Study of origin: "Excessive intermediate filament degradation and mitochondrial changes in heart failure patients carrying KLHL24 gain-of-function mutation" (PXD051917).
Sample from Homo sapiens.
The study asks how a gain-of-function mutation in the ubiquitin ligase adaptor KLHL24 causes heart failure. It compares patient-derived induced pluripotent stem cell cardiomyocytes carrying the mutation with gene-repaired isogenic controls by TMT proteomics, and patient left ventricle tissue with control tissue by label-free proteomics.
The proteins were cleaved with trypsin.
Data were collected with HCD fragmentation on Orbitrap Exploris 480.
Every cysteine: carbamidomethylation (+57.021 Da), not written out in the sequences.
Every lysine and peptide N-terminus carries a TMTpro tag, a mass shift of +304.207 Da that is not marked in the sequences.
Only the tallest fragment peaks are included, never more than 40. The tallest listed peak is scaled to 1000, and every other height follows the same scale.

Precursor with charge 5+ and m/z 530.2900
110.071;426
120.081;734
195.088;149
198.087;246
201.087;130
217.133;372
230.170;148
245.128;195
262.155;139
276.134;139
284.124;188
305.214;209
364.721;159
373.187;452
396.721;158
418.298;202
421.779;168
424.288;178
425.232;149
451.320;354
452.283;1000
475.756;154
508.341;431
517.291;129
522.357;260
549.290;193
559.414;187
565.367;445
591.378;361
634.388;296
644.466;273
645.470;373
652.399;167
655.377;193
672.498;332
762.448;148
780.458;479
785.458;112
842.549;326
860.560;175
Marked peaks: 451.32 (y1) | 508.34 (y2) | 655.38 (y3) | 396.72 (y4++) | 425.23 (y5++) | 475.76 (y6++) | 549.29 (y7++) | 452.28 (b1) | 565.37 (b2) | 652.40 (b3) | 780.46 (b4) | 591.38 (y3-CH4SO) | 364.72 (y4-CH4SO++) | 785.46 (y5-CH4SO) | 517.29 (y7-CH4SO++) | 634.39 (b3-H2O) | 762.45 (b4-H2O) | 424.29 (a1) | 195.09 (int. GH) | 201.09 (int. AE) | 217.13 (int. PF-CO) | 245.13 (int. PF) | 276.13 (int. FQ) | 373.19 (int. QPF) | 110.07 (immonium H) | 120.08 (immonium F) | 305.21 (cleaved tag)
Leading candidate: FLSQPFQVAEVFTGHM[Oxidation]GK
Confidence: 99%
Modifications: oxidation on M16 | Molecular formula: C110[13C]14H189N25[15N]4O32S | Precursor mass error: +0.4 ppm | Matched intensity: 72% | Bonds covered: 11 of 17 | Species: Homo sapiens | Observed mass: 2646.414 Da | Order not shown by the fragments: P5-V11